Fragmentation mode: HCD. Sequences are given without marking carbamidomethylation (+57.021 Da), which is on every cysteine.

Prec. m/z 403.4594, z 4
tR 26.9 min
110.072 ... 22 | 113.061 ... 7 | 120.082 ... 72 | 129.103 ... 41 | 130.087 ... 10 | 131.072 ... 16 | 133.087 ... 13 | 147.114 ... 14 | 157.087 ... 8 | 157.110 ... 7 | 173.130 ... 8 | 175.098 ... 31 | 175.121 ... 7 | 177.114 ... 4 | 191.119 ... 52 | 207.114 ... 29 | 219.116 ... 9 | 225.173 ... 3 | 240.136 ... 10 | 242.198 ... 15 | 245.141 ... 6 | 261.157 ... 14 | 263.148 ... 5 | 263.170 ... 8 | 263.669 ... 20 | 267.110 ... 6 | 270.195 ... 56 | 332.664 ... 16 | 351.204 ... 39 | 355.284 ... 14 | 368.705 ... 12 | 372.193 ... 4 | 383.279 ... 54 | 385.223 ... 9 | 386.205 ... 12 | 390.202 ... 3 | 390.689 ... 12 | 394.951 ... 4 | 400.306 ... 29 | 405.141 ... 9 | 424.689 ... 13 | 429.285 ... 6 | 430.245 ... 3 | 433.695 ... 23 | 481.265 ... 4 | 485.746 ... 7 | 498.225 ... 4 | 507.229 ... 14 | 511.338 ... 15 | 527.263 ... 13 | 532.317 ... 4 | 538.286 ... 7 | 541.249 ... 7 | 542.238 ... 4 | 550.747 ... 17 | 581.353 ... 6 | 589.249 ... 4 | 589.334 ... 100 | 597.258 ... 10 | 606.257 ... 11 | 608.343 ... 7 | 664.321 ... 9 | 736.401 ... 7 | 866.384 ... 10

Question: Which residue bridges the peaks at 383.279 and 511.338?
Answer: The gap is 128.059, which matches glutamine (Q), residue mass 128.059.

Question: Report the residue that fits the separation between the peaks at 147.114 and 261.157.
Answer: A residue mass of 114.043, that of asparagine (N), matches the observed gap of 114.043.

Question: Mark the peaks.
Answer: 147.11 is y1+, 261.16 is y2+, 390.20 is y3+, 527.26 is y4+, 664.32 is y5+, 332.66 is y5++, 866.38 is y7+, 433.70 is y7++, 507.23 is y8++, 550.75 is y9++, 270.20 is b2+, 383.28 is b3+, 511.34 is b4+, 129.10 is y1-H2O+, 130.09 is y1-NH3+, 372.19 is y3-H2O+, 424.69 is y7-H2O++, 498.23 is y8-H2O++, 542.24 is y9-NH3++, 606.26 is y10-NH3++, 242.20 is a2+, 355.28 is a3+, 267.11 is internal-HE, 110.07 is imm. H, 120.08 is imm. F

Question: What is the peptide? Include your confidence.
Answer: RLLQSFSDHHENK, 99%

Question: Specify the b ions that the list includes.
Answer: b2, b3 and b4.

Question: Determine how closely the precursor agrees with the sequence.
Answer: From the calculated m/z, 403.4563, an error of +7.7 ppm follows.

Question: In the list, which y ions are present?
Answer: y1, y2, y3, y4, y5, y7, y8 and y9.